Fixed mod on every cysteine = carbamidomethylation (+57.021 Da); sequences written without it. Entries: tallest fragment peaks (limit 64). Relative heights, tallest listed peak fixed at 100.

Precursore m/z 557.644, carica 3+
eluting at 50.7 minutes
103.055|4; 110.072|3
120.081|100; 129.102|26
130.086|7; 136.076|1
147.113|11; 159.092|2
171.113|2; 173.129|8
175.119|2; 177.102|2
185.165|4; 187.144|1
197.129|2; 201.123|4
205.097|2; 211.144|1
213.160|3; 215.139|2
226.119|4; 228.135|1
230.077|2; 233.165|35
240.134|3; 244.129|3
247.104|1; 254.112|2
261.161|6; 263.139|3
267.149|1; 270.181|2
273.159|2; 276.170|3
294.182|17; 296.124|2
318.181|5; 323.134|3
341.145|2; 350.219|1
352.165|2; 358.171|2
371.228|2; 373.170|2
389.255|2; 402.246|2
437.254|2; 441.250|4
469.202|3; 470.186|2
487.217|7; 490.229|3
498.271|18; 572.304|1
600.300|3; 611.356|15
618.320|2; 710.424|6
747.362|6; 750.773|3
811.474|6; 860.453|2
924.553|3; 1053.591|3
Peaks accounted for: y1 +K 147.113, y2 +F 294.182, y3 +F 441.250, y4 +G 498.271, y5 +I 611.356, y6 +V 710.424, y7 +T 811.474, y8 +I 924.553, y9 +E 1053.591, b2 +FI 261.161, b4 +ND 490.229, b5 +K 618.320, b6 +E 747.362, b7 +I 860.453, y1-H2O 129.102, y1-NH3 130.086, y2-H2O 276.170, a2 233.165, int. IG 171.113, int. TV-CO 173.129, int. GF-CO 177.102, int. VI-CO 185.165, int. IT-CO 187.144, int. IT-H2O 197.129, int. TV 201.123, int. GF 205.097, int. VI 213.160, int. IT 215.139, int. IN 228.135, int. ND 230.077, int. DK 244.129, int. VIG 270.181, int. IGF 318.181, int. GFF 352.165, int. NDK 358.171, int. KEI 371.228, int. DKE 373.170, int. NDKE 487.217, immonium F 120.081
Candidate: FINDKEITVIGFFK
Posterior probability: 0.99
Monoisotopic mass: 1669.9079 Da
Matched intensity: 86%
Cleavages seen: 11 of 13

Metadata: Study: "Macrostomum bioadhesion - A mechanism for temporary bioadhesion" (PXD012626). Source species: Macrostomum lignano. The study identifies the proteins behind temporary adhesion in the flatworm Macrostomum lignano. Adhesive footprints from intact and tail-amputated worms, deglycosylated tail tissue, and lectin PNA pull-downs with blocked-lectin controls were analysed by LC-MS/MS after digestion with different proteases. Experimental condition: strain: DV1. Proteins were digested with trypsin. MS/MS on Q Exactive, fragmentation by HCD.